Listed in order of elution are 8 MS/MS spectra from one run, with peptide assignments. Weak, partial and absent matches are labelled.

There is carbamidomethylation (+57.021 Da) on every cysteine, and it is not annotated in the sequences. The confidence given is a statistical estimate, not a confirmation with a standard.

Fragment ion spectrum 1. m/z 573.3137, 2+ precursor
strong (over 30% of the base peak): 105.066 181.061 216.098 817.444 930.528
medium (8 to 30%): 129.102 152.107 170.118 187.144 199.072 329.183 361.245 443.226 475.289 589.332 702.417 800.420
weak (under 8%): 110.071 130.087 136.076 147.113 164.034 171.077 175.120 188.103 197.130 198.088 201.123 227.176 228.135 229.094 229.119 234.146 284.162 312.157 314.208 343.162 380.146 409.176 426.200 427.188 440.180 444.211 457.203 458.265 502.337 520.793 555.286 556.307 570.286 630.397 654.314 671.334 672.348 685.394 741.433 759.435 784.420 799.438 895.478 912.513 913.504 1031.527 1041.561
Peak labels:
ion	m/z
y1-18	129.102
y1-17	130.087
y1	147.113
a2	188.103
b2-18	198.088
b2-17	199.072
internal LD-28	201.123
b2	216.098
internal IN	228.135
internal NN	229.094
internal LD	229.119
b3-17	312.157
b3	329.183
internal DIN	343.162
y2	361.245
b4-18	426.200
b4-17	427.188
internal NNK(hib)	443.226
b4	444.211
internal DINN	457.203
y3-17	458.265
y3	475.289
y8-18^2	520.793
internal INNK(hib)	556.307
y4	589.332
b6-17	654.314
b6	671.334
y5-17	685.394
y5	702.417
y6-18	799.438
y6-17	800.420
y6	817.444
y7-18	912.513
y7-17	913.504
y7	930.528
y8-17	1041.561
Proposed peptide: SQLDINNK(hib)K
Chance of being right: 90%
Molecular formula: C48H84N14O18
Calculated monoisotopic mass: 1144.6088 Da
Protein's organism: Mus musculus
Measured neutral mass: 1144.613 Da
Stretches of unproven order: S1-Q2

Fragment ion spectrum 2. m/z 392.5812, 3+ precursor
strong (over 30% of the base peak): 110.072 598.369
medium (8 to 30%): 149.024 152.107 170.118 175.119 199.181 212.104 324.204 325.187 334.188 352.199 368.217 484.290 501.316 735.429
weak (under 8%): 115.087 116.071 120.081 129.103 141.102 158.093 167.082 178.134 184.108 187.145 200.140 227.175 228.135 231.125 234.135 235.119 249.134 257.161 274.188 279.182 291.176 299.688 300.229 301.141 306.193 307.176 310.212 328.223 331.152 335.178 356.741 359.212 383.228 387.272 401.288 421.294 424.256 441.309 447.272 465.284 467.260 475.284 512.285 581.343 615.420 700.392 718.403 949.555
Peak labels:
ion	m/z
immonium H	110.072
y1-17	158.093
y1	175.119
internal PN-28	184.108
a2	199.181
internal NI-28	200.140
internal PN	212.104
b2	227.175
internal NI	228.135
internal HP	235.119
y2-17	257.161
y2	274.188
y5-17^2	291.176
y5^2	299.688
internal LK(hib)-28	300.229
internal K(hib)H-28	324.204
internal PNI	325.187
internal LK(hib)	328.223
internal K(hib)H	352.199
y6^2	368.217
y3	387.272
internal PNIV	424.256
b3	441.309
internal LK(hib)H	465.284
y7^2	475.284
y4-17	484.290
y4	501.316
y5-17	581.343
y5	598.369
y6-17	718.403
y6	735.429
y7	949.555
Proposed peptide: LLK(hib)HPNIVR
Chance of being right: 90%
Molecular formula: C54H94N16O13
Calculated monoisotopic mass: 1174.7186 Da
Measured neutral mass: 1174.722 Da
Stretches of unproven order: none

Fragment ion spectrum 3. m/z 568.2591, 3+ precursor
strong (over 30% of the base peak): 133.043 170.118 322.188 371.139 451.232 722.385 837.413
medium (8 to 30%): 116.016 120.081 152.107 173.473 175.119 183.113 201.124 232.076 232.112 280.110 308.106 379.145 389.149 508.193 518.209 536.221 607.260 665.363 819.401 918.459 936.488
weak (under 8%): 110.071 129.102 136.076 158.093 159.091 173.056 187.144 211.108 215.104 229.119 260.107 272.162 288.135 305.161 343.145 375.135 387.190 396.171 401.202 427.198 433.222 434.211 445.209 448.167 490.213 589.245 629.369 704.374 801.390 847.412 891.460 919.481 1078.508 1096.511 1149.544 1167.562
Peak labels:
ion	m/z
immonium F	120.081
immonium C(cam)	133.043
y1-17	158.093
internal DG	173.056
y1	175.119
a2	201.124
b2-18	211.108
internal VD	215.104
b2	229.119
internal AC	232.076
internal VC-28	232.112
internal VC	260.107
internal GK(hib)	272.162
internal CF-28	280.110
y2-17	305.161
internal CF	308.106
y2	322.188
b3-18	371.139
internal CVD	375.135
internal CFA	379.145
internal DGK(hib)	387.190
b3	389.149
internal GK(hib)E	401.202
y3-18	433.222
y3	451.232
b4-18	518.209
b4	536.221
b5-18	589.245
b5	607.260
y4	665.363
y5-18	704.374
y5	722.385
y6-18	819.401
y6	837.413
y7	936.488
y8-18	1078.508
y8	1096.511
y9-18	1149.544
Proposed peptide: EVCFACVDGK(hib)EFR
Chance of being right: 90%
Molecular formula: C73H111N19O24S2
Calculated monoisotopic mass: 1701.7491 Da
Measured neutral mass: 1701.755 Da
Stretches of unproven order: E1-V2

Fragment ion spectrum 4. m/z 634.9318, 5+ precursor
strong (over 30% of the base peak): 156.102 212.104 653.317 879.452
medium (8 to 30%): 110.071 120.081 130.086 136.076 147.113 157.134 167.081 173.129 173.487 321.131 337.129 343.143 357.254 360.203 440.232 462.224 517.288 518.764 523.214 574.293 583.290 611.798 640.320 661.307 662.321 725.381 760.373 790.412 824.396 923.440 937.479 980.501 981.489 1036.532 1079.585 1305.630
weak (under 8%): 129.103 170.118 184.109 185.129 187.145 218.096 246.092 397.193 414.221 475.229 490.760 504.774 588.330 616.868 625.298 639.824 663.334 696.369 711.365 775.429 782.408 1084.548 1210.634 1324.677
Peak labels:
ion	m/z
immonium H	110.071
y1-18	129.103
y1-17	130.086
immonium Y	136.076
y1	147.113
a2	157.134
internal PN-28	184.109
b2	185.129
internal PN	212.104
internal NM-28	218.096
internal NM	246.092
internal PNM	343.143
y3	357.254
y8^2	440.232
b8^2	462.224
y9^2	490.760
y4	517.288
b9^2	518.764
internal PGHAC	523.214
b10-18^2	574.293
b10^2	583.290
y5	588.330
b11^2	611.798
internal PNMVTP	640.320
b12-18^2	653.317
b6	661.307
b12^2	662.321
y13^2	711.365
y6	725.381
b7	760.373
y7	782.408
y8	879.452
b8	923.440
y9	980.501
b9	1036.532
y10	1079.585
y11	1210.634
b12-18	1305.630
y12	1324.677
Proposed peptide: ALSDHHVYLEGTLLK(lac)PNMVTPGHACPIK
Chance of being right: 90%
Molecular formula: C141H224N38O41S2
Calculated monoisotopic mass: 3169.6053 Da
Protein's organism: Mus musculus
Measured neutral mass: 3169.623 Da
Stretches of unproven order: A1-L2, S3-H6, L13-K15, P26-I27

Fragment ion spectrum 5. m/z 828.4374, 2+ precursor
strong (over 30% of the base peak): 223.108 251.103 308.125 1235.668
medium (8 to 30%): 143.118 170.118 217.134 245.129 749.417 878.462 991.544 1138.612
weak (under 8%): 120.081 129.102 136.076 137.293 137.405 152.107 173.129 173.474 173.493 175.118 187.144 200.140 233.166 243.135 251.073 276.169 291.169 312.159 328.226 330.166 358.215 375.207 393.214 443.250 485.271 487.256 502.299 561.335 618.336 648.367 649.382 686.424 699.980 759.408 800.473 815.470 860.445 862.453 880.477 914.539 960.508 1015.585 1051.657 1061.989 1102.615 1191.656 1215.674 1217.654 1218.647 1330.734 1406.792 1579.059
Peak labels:
ion	m/z
immonium F	120.081
immonium Y	136.076
y1	175.118
internal PF-28	217.134
a2	223.108
internal IE	243.135
internal PF	245.129
b2	251.103
y2	276.169
b3	308.125
internal IPF	358.215
internal PFIE	487.256
y4	561.335
y10^2	618.336
y5	648.367
y6	749.417
y7-18	860.445
y7	878.462
y8	991.544
y9	1138.612
y10-18	1217.654
y10-17	1218.647
y10	1235.668
y11-18	1330.734
Proposed peptide: SYGIPFIETSAK(hib)TR
Chance of being right: 90%
Molecular formula: C75H118N18O24
Calculated monoisotopic mass: 1654.8566 Da
Measured neutral mass: 1654.860 Da
Stretches of unproven order: S1-Y2, A11-K12

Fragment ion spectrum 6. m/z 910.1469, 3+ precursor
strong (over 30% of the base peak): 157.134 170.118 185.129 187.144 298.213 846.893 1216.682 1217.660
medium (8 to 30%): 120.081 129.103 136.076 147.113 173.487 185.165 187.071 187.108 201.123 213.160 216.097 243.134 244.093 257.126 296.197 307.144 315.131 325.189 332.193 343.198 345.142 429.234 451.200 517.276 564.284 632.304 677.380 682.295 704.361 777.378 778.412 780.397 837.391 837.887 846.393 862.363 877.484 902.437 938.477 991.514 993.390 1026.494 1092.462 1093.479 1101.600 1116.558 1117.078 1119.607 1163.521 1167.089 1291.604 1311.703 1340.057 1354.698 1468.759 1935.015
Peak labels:
ion	m/z
immonium F	120.081
y1-18	129.103
y1	147.113
a2	157.134
b2	185.129
internal TGG	216.097
internal GGE	244.093
b3	298.213
y2	307.144
internal TGGE	345.142
y4	451.200
y5	564.284
y6	778.412
y7	877.484
y9-18	1101.600
y9	1119.607
y10	1216.682
y12	1468.759
Proposed peptide: LALVTGGEIASTFDHPELVK(hib)LGSCK
Chance of being right: 90%
Molecular formula: C121H198N30O39S
Calculated monoisotopic mass: 2727.4153 Da
Protein's organism: Mus musculus
Measured neutral mass: 2727.419 Da
Stretches of unproven order: L1-A2, V4-F13, D14-H15, E17-L18, G22-S23

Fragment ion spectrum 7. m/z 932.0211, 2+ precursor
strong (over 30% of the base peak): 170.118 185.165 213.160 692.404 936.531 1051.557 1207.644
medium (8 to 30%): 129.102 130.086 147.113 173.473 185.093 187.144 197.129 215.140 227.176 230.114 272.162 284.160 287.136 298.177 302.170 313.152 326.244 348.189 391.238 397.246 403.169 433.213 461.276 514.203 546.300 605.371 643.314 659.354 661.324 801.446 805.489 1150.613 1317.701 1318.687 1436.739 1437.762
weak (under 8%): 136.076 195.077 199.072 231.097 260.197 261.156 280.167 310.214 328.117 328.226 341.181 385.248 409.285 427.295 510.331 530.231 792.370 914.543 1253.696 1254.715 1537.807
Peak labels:
ion	m/z
y1-18	129.102
y1-17	130.086
y1	147.113
a2	185.165
internal LT-28	187.144
internal LT-18	197.129
b2	213.160
internal LT	215.140
internal LL	227.176
internal TQ	230.114
y2	260.197
internal SK(hib)-18	284.160
internal TQG	287.136
internal SK(hib)	302.170
internal LLT-18	310.214
b3	326.244
internal LLT	328.226
y3	391.238
internal GVDM	403.169
b4-18	409.285
b4	427.295
internal SK(hib)M	433.213
b5-18	510.331
internal MISK(hib)	546.300
y4	605.371
y11-18^2	659.354
y5	692.404
y6	805.489
y7	936.531
y8	1051.557
y9	1150.613
y10	1207.644
y11-18	1317.701
y11-17	1318.687
y12	1436.739
y13	1537.807
Proposed peptide: VLLTTQGVDMISK(hib)MLK
Chance of being right: 90%
Molecular formula: C82H147N19O25S2
Calculated monoisotopic mass: 1862.0257 Da
Protein's organism: Mus musculus
Measured neutral mass: 1862.028 Da
Stretches of unproven order: V1-L2, T5-Q6

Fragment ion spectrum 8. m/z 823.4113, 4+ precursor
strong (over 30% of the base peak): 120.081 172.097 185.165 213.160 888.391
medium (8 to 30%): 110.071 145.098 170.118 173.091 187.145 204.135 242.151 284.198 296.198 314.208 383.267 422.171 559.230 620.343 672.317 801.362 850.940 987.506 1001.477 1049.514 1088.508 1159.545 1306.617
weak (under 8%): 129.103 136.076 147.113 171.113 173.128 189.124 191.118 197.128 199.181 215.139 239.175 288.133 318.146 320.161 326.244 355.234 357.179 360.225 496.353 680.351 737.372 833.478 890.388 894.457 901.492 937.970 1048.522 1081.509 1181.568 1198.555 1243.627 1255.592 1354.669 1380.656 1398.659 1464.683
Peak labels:
ion	m/z
immonium H	110.071
immonium F	120.081
y1-18	129.103
internal TA-28	145.098
y1	147.113
internal GL	171.113
internal TA	173.091
a2	185.165
internal IT-28	187.145
internal IT-18	197.128
b2	213.160
internal IT	215.139
b3-18	296.198
b3	314.208
internal TAF	320.161
y3	422.171
y4	559.230
y5	672.317
y6	801.362
y7	888.391
y8	1001.477
y9	1088.508
y10	1159.545
y11	1306.617
y13	1464.683
Proposed peptide: VITAFN(deam)EGLNHLDSLK(lac)GTFASLSELHCDK selected as M+1
Chance of being right: 20%
Other candidates: VITAFNEGLN(deam)HLDSLK(lac)GTFASLSELHCDK selected as M+1 (confidence 15%)
Measured neutral mass: 3289.616 Da (M+1 peak)

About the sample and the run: Organism of origin: Mus musculus. Protein cleavage by trypsin. Fragmentation: HCD; instrument: Q Exactive Plus.